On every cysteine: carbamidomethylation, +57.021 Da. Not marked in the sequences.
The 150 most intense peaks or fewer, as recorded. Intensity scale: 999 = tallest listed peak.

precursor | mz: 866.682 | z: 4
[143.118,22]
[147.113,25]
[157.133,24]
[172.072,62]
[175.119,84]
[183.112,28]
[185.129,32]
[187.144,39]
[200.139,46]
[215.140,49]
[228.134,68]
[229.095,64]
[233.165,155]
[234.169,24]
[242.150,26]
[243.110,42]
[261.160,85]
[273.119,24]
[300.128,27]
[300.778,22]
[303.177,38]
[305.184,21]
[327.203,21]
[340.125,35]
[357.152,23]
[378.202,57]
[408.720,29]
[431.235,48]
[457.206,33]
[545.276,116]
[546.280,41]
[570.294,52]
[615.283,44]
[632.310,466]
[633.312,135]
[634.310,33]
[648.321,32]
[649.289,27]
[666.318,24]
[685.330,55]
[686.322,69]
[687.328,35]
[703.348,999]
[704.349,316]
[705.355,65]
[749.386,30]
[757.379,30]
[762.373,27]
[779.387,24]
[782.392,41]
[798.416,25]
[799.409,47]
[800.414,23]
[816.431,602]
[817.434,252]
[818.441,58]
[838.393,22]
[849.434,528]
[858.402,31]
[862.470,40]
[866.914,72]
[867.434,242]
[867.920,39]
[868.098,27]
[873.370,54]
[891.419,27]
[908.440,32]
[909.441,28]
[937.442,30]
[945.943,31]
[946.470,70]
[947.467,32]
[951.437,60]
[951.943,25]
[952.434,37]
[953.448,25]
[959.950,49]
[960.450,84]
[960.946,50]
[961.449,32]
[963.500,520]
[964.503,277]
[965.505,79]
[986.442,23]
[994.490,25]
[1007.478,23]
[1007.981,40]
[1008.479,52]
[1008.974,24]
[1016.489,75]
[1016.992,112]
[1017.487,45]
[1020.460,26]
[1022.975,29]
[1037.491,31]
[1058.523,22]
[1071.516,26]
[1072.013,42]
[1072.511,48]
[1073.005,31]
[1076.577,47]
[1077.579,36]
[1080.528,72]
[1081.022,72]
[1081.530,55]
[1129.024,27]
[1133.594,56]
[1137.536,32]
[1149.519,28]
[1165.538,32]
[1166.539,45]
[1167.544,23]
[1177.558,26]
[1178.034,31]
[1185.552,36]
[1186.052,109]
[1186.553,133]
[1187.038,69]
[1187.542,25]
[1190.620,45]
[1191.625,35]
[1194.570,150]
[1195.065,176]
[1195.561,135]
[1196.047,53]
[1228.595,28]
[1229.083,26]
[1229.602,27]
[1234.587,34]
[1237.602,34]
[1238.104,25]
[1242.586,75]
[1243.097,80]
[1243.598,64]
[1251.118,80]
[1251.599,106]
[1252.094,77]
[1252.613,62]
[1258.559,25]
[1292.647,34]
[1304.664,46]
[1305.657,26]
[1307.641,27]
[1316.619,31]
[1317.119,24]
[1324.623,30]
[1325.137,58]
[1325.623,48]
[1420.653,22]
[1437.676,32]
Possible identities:
1. QVVSHDLEEETGLHTGWIQNGGLFIASNQQR (confidence 0.99)
Modified residues: none; Chemical formula: C150H231N45O50; Theoretical neutral mass: 3462.6916 Da; Cleavages seen: 23 of 30; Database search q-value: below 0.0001; Protein: Sarcosine dehydrogenase, mitochondrial (Sardh, Q64380)
Peak assignments: internal IA-28 157.133, internal NG 172.072, y1 175.119, internal IA 185.129, a2 200.139, b2 228.134, internal NGG 229.095, internal LF-28 233.165, internal LF-28 isotope 234.169, internal IQ 242.150, internal QN 243.110, internal LF 261.160, internal ASN 273.119, internal QNG 300.128, y2 303.177, b3 327.203, internal SHD 340.125, internal QNGG 357.152, y7^2+ 408.720, y3 431.235, y4 545.276, y4 isotope 546.280, y5-17 615.283, y5 632.310, y5 isotope 633.312, b6-18 648.321, b6-17 649.289, b6 666.318, y6-18 685.330, y6-17 686.322, y6-17 isotope 687.328, y6 703.348, y6 isotope 704.349, y6 2nd isotope 705.355, b7-17 762.373, y7-18 798.416, y7-17 799.409, y7-17 isotope 800.414, y7 816.431, y7 isotope 817.434, y7 2nd isotope 818.441, b15^2+ 838.393, b16-17^2+ 858.402, b8-17 891.419, b8 908.440, b8 isotope 909.441, y8-17 946.470, y8-17 isotope 947.467, b17-17^2+ 951.437, b17-17^2+ isotope 951.943, b17^2+ 959.950, b17^2+ isotope 960.450, b17^2+ 2nd isotope 960.946, b17^2+ 3rd isotope 961.449, y8 963.500, y8 isotope 964.503, y8 2nd isotope 965.505, b18-18^2+ 1007.478, b18-17^2+ 1007.981, b18-17^2+ isotope 1008.479, b18-17^2+ 2nd isotope 1008.974, b18^2+ 1016.489, b18^2+ isotope 1016.992, b18^2+ 2nd isotope 1017.487, b9-17 1020.460, b9 1037.491, b19-18^2+ 1071.516, b19-17^2+ 1072.013, b19-17^2+ isotope 1072.511, b19-17^2+ 2nd isotope 1073.005, y9 1076.577, y9 isotope 1077.579, b19^2+ 1080.528, b19^2+ isotope 1081.022, b19^2+ 2nd isotope 1081.530, b20-17^2+ 1129.024, y10 1133.594, b20^2+ 1137.536, b10-17 1149.519, b10 1166.539, b10 isotope 1167.544, b22-18^2+ 1185.552, b22-17^2+ 1186.052, b22-17^2+ isotope 1186.553, y11 1190.620, y11 isotope 1191.625, b22^2+ 1194.570, b22^2+ isotope 1195.065, b22^2+ 2nd isotope 1195.561, b23-17^2+ 1242.586, b23-17^2+ isotope 1243.097, b23-17^2+ 2nd isotope 1243.598, b23^2+ 1251.118, y12 1304.664, y12 isotope 1305.657, b12 1324.623, b12 isotope 1325.623, b13-17 1420.653, b13 1437.676

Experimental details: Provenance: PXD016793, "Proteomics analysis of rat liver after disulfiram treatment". Material from Rattus norvegicus was analysed. Experimental condition: strain: Sprague-Dawley; material: liver; treatment: disulfiram; dose: 100 mg/kg body weight; medium: standard diet; time: 12 weeks. Proteins were subjected to digestion with trypsin. The fragmentation method was HCD, and the measurements were made on Q Exactive.